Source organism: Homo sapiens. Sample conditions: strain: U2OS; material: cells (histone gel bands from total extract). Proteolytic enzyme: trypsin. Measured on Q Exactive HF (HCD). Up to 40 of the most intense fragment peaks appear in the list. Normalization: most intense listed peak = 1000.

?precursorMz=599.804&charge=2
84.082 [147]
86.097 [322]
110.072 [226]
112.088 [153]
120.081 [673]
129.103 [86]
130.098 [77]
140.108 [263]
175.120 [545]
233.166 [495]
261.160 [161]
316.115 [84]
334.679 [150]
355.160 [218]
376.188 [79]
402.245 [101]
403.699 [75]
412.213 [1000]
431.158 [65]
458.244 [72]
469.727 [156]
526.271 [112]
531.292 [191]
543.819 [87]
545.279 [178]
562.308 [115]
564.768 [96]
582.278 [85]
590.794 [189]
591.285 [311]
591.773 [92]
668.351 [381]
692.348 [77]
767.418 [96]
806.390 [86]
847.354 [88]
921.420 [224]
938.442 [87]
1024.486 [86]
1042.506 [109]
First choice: FLDNFSSGRR
Assignment confidence: 0.99
Modified residues: none
Monoisotopic mass: 1197.5891 Da
Matched intensity: 66%
Bond coverage: 5 of 9
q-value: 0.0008
Protein match: Phosphopantothenate--cysteine ligase (PPCS, Q9HAB8)
Organism: Homo sapiens
Neutral mass: 1197.593 Da
Order not shown by the fragments: N4-F5, S6-R9
Annotation: 86.10: imm. L/I; 112.09: imm. R-NH3; 120.08: imm. F; 175.12: y1; 233.17: a2; 261.16: b2; 376.19: b3; 403.70: y7-NH3++; 412.21: y7++; 458.24: y4-NH3; 469.73: y8++; 526.27: y9++; 545.28: y5-NH3; 562.31: y5; 590.79: parent-H2O++; 591.29: parent-NH3++; 692.35: y6-NH3; 806.39: y7-NH3; 921.42: y8-NH3; 938.44: y8; 1024.49: b9